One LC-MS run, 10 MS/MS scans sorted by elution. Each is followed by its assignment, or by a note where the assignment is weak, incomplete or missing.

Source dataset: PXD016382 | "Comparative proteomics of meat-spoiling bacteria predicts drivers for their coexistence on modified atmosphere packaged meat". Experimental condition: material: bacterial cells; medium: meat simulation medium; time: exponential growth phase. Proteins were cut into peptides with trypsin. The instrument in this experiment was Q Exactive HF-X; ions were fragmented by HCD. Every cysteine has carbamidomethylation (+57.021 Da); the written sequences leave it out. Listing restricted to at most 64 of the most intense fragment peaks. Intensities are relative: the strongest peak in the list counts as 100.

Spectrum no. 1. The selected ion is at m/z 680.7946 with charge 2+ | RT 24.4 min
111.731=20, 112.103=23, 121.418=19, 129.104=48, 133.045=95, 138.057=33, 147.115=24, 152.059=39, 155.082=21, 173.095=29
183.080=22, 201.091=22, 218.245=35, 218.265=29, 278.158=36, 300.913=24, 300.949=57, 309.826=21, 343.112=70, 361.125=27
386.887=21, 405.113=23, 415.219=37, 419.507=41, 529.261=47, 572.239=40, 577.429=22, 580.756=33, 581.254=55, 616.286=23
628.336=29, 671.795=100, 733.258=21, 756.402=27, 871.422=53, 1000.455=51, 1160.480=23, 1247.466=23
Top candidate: EACEN(+0.98)QVNHMK
Confidence in the match: 0.95
Fragment assignments: y1 = 147.115, y2 = 278.158, y3 = 415.219, y4 = 529.261, y5 = 628.336, y6 = 756.402, y7 = 871.422, y8 = 1000.455, y9 = 1160.480, y9^2 = 580.756, b2 = 201.091, b3 = 361.125, b6 = 733.258, y1-H2O = 129.104, y9-NH3^2 = 572.239, b2-H2O = 183.080, b3-H2O = 343.112, a2 = 173.095, prec-H2O^2 = 671.795, internal-CEN(+0.98) = 405.113, immonium C(cam) = 133.045

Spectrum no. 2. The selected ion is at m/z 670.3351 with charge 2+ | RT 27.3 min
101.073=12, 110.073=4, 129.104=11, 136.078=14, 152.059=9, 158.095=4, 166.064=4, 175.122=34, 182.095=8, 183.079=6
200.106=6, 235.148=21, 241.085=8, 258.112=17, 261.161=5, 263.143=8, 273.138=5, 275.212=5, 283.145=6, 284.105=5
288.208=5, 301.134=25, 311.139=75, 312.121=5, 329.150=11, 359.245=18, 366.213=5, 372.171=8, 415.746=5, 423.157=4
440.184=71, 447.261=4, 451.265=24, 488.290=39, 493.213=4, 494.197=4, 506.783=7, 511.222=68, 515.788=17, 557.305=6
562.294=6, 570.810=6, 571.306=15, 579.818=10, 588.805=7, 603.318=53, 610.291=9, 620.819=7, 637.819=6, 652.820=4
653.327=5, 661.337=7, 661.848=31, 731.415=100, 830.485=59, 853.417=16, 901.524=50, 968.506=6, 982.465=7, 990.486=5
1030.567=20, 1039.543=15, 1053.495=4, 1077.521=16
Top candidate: VYSGELEN(+0.98)GDKK
Confidence in the match: 0.30
Next best: none of these (0.70)
Fragment assignments: y2 = 275.212, y4 = 447.261, y5 = 562.294, y9 = 990.486, y10 = 1077.521, b2 = 263.143, y1-H2O = 129.104, a2 = 235.148, immonium Y = 136.078

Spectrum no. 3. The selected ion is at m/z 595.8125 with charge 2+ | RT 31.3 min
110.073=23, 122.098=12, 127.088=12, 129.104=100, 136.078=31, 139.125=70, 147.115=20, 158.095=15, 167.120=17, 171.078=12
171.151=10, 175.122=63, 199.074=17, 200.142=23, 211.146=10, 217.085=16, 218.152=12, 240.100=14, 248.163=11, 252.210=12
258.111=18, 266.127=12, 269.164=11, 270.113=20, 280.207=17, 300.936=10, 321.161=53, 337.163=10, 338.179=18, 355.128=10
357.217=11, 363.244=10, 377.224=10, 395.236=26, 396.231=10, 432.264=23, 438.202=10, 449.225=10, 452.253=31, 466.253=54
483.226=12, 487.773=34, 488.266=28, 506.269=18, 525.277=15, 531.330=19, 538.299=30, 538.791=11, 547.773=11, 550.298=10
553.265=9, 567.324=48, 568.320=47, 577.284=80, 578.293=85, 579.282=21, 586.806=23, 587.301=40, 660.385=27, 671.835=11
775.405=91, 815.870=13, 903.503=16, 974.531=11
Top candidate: N(+0.98)TAKDEVSLGR
Confidence in the match: 0.98
Fragment assignments: y1 = 175.122, y4 = 432.264, y5 = 531.330, y7 = 775.405, y8 = 903.503, y8^2 = 452.253, y9 = 974.531, y9^2 = 487.773, y10^2 = 538.299, b2 = 217.085, b5^2 = 266.127, y1-NH3 = 158.095, b2-H2O = 199.074, b3-H2O = 270.113, prec-H2O^2 = 586.806, prec-NH3^2 = 587.301, internal-VSLG = 357.217

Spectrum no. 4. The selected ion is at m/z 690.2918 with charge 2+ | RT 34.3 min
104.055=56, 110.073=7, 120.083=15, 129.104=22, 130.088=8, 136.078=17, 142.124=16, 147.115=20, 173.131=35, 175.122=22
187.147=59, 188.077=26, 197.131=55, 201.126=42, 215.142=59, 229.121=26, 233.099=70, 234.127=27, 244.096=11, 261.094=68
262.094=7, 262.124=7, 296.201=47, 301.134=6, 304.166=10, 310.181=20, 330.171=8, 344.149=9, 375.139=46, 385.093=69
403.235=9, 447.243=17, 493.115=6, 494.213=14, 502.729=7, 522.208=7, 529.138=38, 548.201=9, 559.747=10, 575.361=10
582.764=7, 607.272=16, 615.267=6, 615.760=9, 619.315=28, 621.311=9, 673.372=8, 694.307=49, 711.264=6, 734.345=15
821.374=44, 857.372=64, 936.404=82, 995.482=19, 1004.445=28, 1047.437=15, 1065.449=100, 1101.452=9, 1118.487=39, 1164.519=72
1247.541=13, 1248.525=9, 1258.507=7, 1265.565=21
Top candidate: MENFYSCHYK isolated at M+1
Confidence in the match: 0.99
Fragment assignments: y1 = 147.115, y2 = 310.181, y3 = 447.243, y4 = 607.272, y5 = 694.307, y6 = 857.372, y7 = 1004.445, y7^2 = 502.729, y8 = 1118.487, y8^2 = 559.747, y9 = 1247.541, b2 = 261.094, b3 = 375.139, b4 = 522.208, y1-H2O = 129.104, y1-NH3 = 130.088, y7-NH3^2 = 494.213, y8-NH3 = 1101.452, y9-H2O^2 = 615.267, y9-NH3^2 = 615.760, a2 = 233.099, internal-YSCH = 548.201, immonium M = 104.055, immonium H = 110.073, immonium F = 120.083, immonium Y = 136.078

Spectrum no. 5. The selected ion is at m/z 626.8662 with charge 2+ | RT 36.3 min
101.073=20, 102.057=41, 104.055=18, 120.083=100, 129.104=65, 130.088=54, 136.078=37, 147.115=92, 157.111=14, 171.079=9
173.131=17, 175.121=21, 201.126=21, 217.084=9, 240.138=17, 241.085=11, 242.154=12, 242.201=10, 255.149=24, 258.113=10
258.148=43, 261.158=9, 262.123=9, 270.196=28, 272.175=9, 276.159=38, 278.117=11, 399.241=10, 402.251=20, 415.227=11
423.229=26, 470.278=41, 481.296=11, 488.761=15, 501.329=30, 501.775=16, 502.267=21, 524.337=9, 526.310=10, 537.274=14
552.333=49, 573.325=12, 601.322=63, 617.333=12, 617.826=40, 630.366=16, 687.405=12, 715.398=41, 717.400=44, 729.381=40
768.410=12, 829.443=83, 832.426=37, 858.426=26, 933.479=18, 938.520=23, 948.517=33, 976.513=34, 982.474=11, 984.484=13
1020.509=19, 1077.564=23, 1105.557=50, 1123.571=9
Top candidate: VTIGIENQHIK isolated at M+1
Confidence in the match: 0.30
Next best: none of these (0.70)
Fragment assignments: y1 = 147.115, y6 = 768.410, y8 = 938.520, b2 = 201.126, y1-NH3 = 130.088, a2 = 173.131

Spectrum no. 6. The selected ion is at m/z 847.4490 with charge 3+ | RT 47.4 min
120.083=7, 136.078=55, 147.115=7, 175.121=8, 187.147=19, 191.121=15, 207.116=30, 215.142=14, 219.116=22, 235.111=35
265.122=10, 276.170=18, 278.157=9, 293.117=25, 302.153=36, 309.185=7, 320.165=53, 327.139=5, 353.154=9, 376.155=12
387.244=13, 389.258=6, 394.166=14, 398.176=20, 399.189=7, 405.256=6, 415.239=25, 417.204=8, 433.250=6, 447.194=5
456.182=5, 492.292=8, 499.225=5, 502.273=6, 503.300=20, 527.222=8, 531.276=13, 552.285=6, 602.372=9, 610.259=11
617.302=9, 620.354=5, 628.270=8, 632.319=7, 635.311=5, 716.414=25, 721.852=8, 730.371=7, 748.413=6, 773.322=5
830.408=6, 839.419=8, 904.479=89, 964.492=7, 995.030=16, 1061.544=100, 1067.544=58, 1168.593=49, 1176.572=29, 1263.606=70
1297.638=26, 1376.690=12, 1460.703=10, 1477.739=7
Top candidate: LAETHPTLTVVN(+0.98)DQFGRPTWTR
Confidence in the match: 0.70
Next best: none of these (0.30)
Fragment assignments: y1 = 175.121, y2 = 276.170, y10 = 1263.606, y10^2 = 632.319, y12 = 1477.739, y14^2 = 839.419, y17^2 = 995.030, b5 = 552.285, b9 = 964.492, y8-NH3^2 = 502.273, y12-NH3 = 1460.703, y12-H2O^2 = 730.371, y14-H2O^2 = 830.408, immonium F = 120.083

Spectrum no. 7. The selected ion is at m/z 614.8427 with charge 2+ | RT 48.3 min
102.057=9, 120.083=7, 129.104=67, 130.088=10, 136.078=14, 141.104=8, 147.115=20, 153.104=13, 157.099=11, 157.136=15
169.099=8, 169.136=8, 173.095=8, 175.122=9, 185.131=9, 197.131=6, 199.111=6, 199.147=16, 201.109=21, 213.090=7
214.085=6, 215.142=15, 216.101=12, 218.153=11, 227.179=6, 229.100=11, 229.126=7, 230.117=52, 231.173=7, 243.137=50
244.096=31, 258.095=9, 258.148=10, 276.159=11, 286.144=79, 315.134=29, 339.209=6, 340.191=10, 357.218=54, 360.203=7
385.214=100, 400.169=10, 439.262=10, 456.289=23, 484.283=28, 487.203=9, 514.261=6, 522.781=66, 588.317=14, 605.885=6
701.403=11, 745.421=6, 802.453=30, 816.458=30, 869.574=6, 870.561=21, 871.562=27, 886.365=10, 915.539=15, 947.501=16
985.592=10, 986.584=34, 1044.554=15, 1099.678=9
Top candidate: LAPMAQVLEEK
Confidence in the match: 0.99
Fragment assignments: y1 = 147.115, y2 = 276.159, y6 = 745.421, y7 = 816.458, y8 = 947.501, y9 = 1044.554, y9^2 = 522.781, b2 = 185.131, y1-H2O = 129.104, y1-NH3 = 130.088, y2-H2O = 258.148, a2 = 157.136, immonium E = 102.057

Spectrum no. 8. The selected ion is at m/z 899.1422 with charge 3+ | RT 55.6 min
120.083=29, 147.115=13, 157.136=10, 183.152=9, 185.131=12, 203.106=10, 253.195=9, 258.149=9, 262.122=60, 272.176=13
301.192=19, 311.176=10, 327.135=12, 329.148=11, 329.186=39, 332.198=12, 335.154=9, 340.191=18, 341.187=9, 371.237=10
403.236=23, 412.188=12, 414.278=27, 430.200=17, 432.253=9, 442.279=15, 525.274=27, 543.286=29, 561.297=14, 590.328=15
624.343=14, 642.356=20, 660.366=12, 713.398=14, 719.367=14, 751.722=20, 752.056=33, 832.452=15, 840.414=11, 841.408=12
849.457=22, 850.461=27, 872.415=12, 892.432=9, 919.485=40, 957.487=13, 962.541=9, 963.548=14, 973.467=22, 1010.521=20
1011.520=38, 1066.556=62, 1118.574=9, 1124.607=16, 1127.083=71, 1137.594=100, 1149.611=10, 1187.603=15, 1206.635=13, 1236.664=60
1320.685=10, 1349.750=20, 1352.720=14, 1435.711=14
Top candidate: IASGLPLEIQQEEVTITGHTIECR isolated at M+1
Confidence in the match: 0.90
Fragment assignments: y2 = 335.154, y7 = 872.415, y8 = 973.467, y10 = 1187.603, y16^2 = 957.487, y19^2 = 1127.083, b2 = 185.131, b4 = 329.186, y15-NH3^2 = 892.432, y19-NH3^2 = 1118.574, b4-H2O = 311.176, a2 = 157.136, a4 = 301.192

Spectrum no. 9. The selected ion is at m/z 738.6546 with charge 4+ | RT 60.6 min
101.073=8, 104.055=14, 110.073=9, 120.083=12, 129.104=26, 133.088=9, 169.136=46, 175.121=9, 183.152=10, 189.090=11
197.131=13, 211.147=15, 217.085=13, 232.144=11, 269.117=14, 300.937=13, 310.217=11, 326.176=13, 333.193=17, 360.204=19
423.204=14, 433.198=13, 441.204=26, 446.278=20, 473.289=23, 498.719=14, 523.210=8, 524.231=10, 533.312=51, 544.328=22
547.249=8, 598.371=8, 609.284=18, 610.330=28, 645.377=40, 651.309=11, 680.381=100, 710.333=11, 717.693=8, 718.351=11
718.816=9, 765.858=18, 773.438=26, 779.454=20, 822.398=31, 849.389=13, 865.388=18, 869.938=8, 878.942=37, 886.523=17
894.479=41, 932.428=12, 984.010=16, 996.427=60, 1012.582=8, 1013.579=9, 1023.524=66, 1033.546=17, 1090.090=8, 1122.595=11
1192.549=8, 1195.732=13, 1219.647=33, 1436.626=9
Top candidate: IN(+0.98)GQIGEDHTPETHLIPLVLQTALGQR
Confidence in the match: 0.80
Next best: none of these (0.20)
Fragment assignments: y1 = 175.121, y3 = 360.204, y4 = 473.289, y5 = 544.328, y6 = 645.377, y7 = 773.438, y8 = 886.523, y11 = 1195.732, y11^2 = 598.371, b14^2 = 765.858, b15^2 = 822.398, b16^2 = 878.942, b18^2 = 984.010, b19^2 = 1033.546, b20^2 = 1090.090, b3-NH3 = 269.117, b16-H2O^2 = 869.938, internal-PLV = 310.217, immonium Q = 101.073, immonium H = 110.073

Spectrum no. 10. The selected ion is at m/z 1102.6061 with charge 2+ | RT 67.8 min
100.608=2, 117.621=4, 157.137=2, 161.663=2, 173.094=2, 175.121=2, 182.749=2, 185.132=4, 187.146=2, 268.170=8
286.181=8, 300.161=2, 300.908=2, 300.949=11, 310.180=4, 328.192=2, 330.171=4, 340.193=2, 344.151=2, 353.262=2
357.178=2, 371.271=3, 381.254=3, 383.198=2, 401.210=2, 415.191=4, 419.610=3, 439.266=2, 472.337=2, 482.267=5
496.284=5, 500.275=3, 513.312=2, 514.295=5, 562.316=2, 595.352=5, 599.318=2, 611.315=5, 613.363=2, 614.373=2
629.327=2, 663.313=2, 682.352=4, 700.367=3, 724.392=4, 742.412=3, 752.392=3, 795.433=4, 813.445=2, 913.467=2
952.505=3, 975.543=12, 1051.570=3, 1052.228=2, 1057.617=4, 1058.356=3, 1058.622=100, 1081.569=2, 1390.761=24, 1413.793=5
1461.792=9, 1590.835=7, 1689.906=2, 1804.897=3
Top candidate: LATIDVEAPLEVTVDDLVYK isolated at M+1
Confidence in the match: 0.99
Fragment assignments: y2 = 310.180, y6 = 752.392, y8 = 952.505, y9 = 1051.570, y12 = 1390.761, y13 = 1461.792, y14 = 1590.835, y15 = 1689.906, y16 = 1804.897, b2 = 185.132, b3 = 286.181, b5 = 514.295, b6 = 613.363, b7 = 742.412, b8 = 813.445, b3-H2O = 268.170, b4-H2O = 381.254, b5-H2O = 496.284, b6-H2O = 595.352, b7-H2O = 724.392, b8-H2O = 795.433, a2 = 157.137, internal-VEA = 300.161, internal-IDV = 328.192, internal-TID = 330.171, internal-PLE = 340.193, internal-DVE = 344.151, internal-ATID = 401.210